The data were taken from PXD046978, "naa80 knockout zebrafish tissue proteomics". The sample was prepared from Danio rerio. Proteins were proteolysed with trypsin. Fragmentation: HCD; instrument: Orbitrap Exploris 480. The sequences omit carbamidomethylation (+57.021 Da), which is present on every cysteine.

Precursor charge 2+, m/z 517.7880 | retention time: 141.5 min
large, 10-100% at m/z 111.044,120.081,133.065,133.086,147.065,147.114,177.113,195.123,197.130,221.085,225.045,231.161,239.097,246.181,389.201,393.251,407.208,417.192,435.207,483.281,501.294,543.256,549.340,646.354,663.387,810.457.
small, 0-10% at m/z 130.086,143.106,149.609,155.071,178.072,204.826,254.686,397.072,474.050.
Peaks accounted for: 147.114 [y1], 246.181 [y2], 393.251 [y3], 549.340 [y5], 663.387 [y6], 810.457 [y7], 543.256 [b5], 130.086 [y1-NH3], 646.354 [y6-NH3], 197.130 [a2], 120.081 [imm F]
Best candidate: (pyro)-QIFNGVFVK - 0.99
Modified residues: cyclisation to pyroglutamate on the N-terminus; Formula: C51H75N11O12; Bonds covered: 7 of 8; From protein: Large ribosomal subunit protein uL30 (rpl7, Q6Q417); Observed mass: 1033.561 Da; Order not fixed by the main ion series: Q1-I2